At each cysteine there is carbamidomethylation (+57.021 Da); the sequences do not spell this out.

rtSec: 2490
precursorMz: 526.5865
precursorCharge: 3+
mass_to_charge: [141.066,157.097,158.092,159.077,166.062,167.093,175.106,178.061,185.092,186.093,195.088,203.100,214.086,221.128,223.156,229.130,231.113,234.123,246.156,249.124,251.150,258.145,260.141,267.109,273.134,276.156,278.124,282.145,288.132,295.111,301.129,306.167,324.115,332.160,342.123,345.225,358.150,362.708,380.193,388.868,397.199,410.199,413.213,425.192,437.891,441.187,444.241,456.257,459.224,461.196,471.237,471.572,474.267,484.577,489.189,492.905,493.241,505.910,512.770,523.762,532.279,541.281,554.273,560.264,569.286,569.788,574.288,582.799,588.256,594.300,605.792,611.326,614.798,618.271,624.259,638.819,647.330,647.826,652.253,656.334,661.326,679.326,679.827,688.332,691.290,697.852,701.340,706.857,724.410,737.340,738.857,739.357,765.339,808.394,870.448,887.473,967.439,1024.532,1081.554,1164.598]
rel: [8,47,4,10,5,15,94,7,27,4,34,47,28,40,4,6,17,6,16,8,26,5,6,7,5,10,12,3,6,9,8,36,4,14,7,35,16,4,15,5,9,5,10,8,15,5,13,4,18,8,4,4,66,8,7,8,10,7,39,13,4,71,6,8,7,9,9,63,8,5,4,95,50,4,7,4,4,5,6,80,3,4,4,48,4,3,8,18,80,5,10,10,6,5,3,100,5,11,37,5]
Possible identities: {"TTFM[+15.9949]GHYLHEVAR": "99%"}
Calculated mass: 1576.7456 Da
Precursor error: -5.0 ppm
Bonds covered: 11 of 12
Protein's organism: Mus musculus
Peptide ends: one end was not made by the enzyme
Matched peaks: 887.47 y7, 611.33 y5, 175.11 a2, 656.33 y11-CH4SO++, 724.41 y6, 541.28 y9++, 474.27 y4, 582.80 y10-CH4SO++, 614.80 y10++, 688.33 y11++, 203.10 b2, 221.13 int(TF-CO), 512.77 y8++, 1081.55 y9, 306.17 y5++, 345.23 y3, 195.09 int(GH), 185.09 b2-H2O, 251.15 int(LH), 706.86 y12-CH4SO++, 459.22 y11+++, 231.11 int(TF-H2O), 358.15 int(GHY), 246.16 y2, 167.09 int(GH-CO), 380.19 int(LHE), 332.16 b3-H2O, 444.24 y7++, 1024.53 y8, 739.36 y12++ iso1, 493.24 y12+++ iso1, 738.86 y12++, 295.11 int(FM[+15.9949]), 301.13 int(HY), 492.91 y12+++, 249.12 int(TF), 489.19 int(FM[+15.9949]GH), 342.12 int(M[+15.9949]GH), 267.11 int(HE), 229.13 y2-NH3, 273.13 int(HY-CO), 594.30 y5-NH3, 1164.60 y10-CH4SO, 967.44 b8, 410.20 y10+++, 158.09 y1-NH3, 223.16 int(LH-CO), 362.71 y6++, 605.79 y10-H2O++, 456.26 y4-H2O, 679.83 y11-H2O++ iso1, 532.28 y9-H2O++, 679.33 y11-H2O++, 471.24 int(GHYL), 691.29 b6, 186.09 b2-H2O iso1, 870.45 y7-NH3

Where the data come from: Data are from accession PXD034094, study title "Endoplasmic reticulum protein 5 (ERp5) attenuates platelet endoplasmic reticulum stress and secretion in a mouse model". Source organism: Mus musculus. Sample details: genotype: wild type; material: platelet releasate; treatment: thrombin 0.5 U/ml; time: 5 min; sex: male. Proteins were cut into peptides with trypsin. Instrument used: Q Exactive HF. Fragmentation used: HCD.